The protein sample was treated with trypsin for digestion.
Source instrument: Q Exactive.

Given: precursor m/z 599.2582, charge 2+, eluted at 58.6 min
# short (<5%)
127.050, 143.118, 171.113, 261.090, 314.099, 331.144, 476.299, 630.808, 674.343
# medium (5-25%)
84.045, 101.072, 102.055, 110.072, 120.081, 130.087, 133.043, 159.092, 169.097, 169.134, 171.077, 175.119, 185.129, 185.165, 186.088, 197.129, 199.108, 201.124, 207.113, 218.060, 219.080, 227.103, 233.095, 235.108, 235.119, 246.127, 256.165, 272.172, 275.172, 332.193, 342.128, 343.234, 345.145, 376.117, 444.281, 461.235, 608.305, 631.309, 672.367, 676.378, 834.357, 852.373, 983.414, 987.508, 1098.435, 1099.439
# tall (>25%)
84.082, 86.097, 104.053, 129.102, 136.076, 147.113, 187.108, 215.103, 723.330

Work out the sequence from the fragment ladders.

The precursor at m/z 599.2582 with charge 2+ has a neutral mass of 1196.502 Da.

We read the y series from the C-terminus, starting from water plus a proton (19.018):
y1 147.113: +128.095 = K
y2 275.172: +128.059 = Q
y3 332.193: +57.021 = G
y4 461.235: +129.042 = E
y5 608.305: +147.070 = F
y6 723.330: +115.025 = D
y7 852.373: +129.043 = E
y8 983.414: +131.041 = M
y9 1098.435: +115.021 = D
Last y -> MH+ (whole peptide): 99.07 = V

Peptide match VDMEDFEGQK; calc. mass 1196.502 Da.

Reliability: almost certain
Assigned peaks: 147.113 y1 | 275.172 y2 | 332.193 y3 | 461.235 y4 | 608.305 y5 | 723.330 y6 | 852.373 y7 | 983.414 y8 | 1098.435 y9 | 215.103 b2 | 129.102 y1-H2O | 130.087 y1-NH3 | 834.357 y7-H2O | 187.108 a2 | 376.117 internal-DME | 84.045 immonium E-H2O | 84.082 immonium K-NH3 | 101.072 immonium Q | 102.055 immonium E | 104.053 immonium M | 120.081 immonium F | 1099.439 y9 M+1